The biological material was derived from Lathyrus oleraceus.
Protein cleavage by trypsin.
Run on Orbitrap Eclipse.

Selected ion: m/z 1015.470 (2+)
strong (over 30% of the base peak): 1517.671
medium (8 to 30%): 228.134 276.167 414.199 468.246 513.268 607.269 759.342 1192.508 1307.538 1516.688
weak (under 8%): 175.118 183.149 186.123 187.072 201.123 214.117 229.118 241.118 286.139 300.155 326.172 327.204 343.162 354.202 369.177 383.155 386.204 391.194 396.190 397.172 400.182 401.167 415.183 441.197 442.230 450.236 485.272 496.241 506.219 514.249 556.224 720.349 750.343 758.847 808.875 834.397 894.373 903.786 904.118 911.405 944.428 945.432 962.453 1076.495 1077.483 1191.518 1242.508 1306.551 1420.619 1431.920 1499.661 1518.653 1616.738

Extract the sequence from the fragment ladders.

The precursor appears at m/z 1015.470 with charge 2+; its neutral mass is 2028.925 Da.

Reading from the C-terminal end, the y series starts at water plus a proton (19.018):
y1 175.118: +156.100 = R
y2 276.167: +101.049 = T
y3 391.194: +115.027 = D
y4 506.219: +115.025 = D
y5 607.269: +101.050 = T
y6 720.349: +113.080 = L/I
y7 834.397: +114.048 = N
y8 962.453: +128.056 = Q
y9 1077.483: +115.030 = a gap consistent with D
y10 1192.508: +115.025 = D
y11 1307.538: +115.030 = D
y12 1420.619: +113.081 = L/I
y13 1517.671: +97.052 = P
y14 1616.738: +99.067 = V
Last y -> MH+ (whole peptide): 413.19 = residues not identified by this step

Start at 1.007 (a proton) and follow the b series from the N-terminus:
b(n) 187.072: +186.065 = a gap, perhaps W, or A + D, or E + G
b(n) 300.155: +113.083 = L/I
b(n) 414.199: +114.044 = N
b(n) 513.268: +99.069 = V

That gives [186.065 Da]LNVPLDD[115.030 Da]QNLTDDTR; these steps do not settle the rest. Read L as L or I.

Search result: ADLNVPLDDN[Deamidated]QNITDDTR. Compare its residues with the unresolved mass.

186.065: AD, 186.064 by calculation
115.030: N[Deamidated], 115.027 by calculation
Whole peptide: calculated 2028.924 Da, measured 2028.925.

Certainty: very strong, 98%
Fragment annotation: y1 (175.118); int NV-CO (186.123); b2 (187.072); int DL-CO (201.123); int NV (214.117); int LN (228.134); int DL (229.118); y2 (276.167); b3 (300.155); int PLD (326.172); int LNV (327.204); int DLN (343.162); a4 (386.204); y3 (391.194); b4-H2O (396.190); b4-NH3 (397.172); b4 (414.199); int PLDD (441.197); int DLNV (442.230); a5 (485.272); b5-NH3 (496.241); y4 (506.219); b5 (513.268); int PLDDN[Deamidated] (556.224); y5 (607.269); y6 (720.349); y13++ (759.342); y14++ (808.875); y7 (834.397); y8-NH3 (945.432); y8 (962.453); y9 (1077.483); y10 (1192.508); y11 (1307.538); y12 (1420.619); y13-H2O (1499.661); y13 (1517.671); y14 (1616.738)